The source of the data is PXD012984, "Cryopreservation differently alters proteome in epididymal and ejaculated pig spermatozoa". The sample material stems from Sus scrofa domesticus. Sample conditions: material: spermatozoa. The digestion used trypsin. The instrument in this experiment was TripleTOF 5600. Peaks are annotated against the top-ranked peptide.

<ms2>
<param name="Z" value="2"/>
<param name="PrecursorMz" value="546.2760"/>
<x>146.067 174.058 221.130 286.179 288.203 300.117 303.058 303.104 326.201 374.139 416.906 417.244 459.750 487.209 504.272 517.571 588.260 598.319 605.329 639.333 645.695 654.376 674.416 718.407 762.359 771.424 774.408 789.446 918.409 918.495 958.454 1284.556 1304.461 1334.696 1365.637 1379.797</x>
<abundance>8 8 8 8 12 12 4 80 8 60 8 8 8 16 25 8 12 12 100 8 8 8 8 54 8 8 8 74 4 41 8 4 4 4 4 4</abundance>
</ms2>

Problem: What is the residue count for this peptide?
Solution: The peptide has 9 residues.

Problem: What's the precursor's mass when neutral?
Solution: It comes to 1090.537 Da, via (m/z − 1.00728) × 2.

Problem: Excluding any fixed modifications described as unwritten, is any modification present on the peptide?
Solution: Affirmative: acetylation on the N-terminus.

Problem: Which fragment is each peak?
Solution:
b1+: 174.06
b2+: 303.10
b3+: 374.14
y8++: 459.75
y5+: 605.33
y6+: 718.41
y7-H2O+: 771.42
y7+: 789.45
y8+: 918.50

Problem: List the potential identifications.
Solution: [Acetyl]-MEALKSENK (probable)